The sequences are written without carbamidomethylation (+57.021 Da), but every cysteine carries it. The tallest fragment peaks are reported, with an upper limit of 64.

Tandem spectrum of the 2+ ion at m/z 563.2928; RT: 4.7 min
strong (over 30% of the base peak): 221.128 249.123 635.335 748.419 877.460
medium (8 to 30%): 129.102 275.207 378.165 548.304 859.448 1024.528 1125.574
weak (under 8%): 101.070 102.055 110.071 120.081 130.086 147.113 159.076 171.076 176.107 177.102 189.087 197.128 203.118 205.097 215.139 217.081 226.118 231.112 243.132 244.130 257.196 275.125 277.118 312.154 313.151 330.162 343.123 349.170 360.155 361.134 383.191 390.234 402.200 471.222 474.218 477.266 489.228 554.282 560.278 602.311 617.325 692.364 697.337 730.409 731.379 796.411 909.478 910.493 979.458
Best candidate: TFEISASDKK - 99%
Chemical formula: C49H80N12O18 | Theoretical neutral mass: 1124.5714 Da | Error: -0.3 ppm | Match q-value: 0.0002 | Precursor neutral mass: 1124.571 Da | Residues whose order the peaks leave open: none
Annotation: a2 at 221.128, y8 at 877.460, y6 at 635.335, y7 at 748.419, b2 at 249.123, b3 at 378.165, y2 at 275.207, y8-H2O at 859.448, parent at 1125.574, y1-H2O at 129.102, y9 at 1024.528, y5 at 548.304, immonium F at 120.081, y4 at 477.266, internal FE at 277.118, internal EIS at 330.162, y1 at 147.113, internal SASD at 361.134, y3 at 390.234, internal EI-CO at 215.139, internal DK at 244.130, y1-NH3 at 130.086, y7-H2O at 730.409, b3-H2O at 360.155, y2-H2O at 257.196, y6-H2O at 617.325, internal ASDK at 402.200, parent-H2O++ at 554.282, internal SA at 159.076, immonium E at 102.055, b2-H2O at 231.112, internal EI at 243.132, internal EIS-H2O at 312.154

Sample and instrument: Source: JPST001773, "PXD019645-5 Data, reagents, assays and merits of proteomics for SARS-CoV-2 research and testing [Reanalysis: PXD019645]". Digested with trypsin. The instrument was Orbitrap Fusion Lumos.